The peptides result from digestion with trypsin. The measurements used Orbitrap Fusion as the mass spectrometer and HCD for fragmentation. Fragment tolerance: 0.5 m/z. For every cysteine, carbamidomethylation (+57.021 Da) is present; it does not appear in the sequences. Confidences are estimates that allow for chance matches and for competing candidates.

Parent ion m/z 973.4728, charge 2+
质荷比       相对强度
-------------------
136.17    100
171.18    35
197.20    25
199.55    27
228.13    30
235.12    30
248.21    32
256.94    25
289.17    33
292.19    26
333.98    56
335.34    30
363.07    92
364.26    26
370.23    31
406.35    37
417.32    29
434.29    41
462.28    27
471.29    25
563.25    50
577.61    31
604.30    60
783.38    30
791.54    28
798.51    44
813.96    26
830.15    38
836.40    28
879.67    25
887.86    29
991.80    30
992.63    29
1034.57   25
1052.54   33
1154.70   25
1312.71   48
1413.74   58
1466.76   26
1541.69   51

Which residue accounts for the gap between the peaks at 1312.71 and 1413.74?
The observed gap, 101.03, agrees with the residue mass of threonine (T), 101.05.

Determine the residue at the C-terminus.
That is lysine (K).

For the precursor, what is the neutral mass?
1944.931 Da, from (m/z − 1.00728) × 2.

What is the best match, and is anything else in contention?
VAYAGATGTYAEEVTVDTK
ID confidence: 0.99

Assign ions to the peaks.
y2 = 248.21, y3 = 363.07, y5 = 563.25, y7 = 791.54, y9 = 991.80, y10 = 1154.70, y12 = 1312.71, y13 = 1413.74, y15 = 1541.69, b2 = 171.18, b3 = 333.98, y17-H2O^2+ = 879.67, a5 = 434.29, b5 or y4 = 462.28, b15-H2O or y14-H2O = 1466.76, imm(Y) = 136.17, y3 13C = 364.26

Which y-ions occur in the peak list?
y2, y3, y5, y7, y9, y10, y12, y13 and y15.

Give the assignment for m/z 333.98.
m/z 333.98 represents b3, namely the first 3 residues (VAY), charge 1+.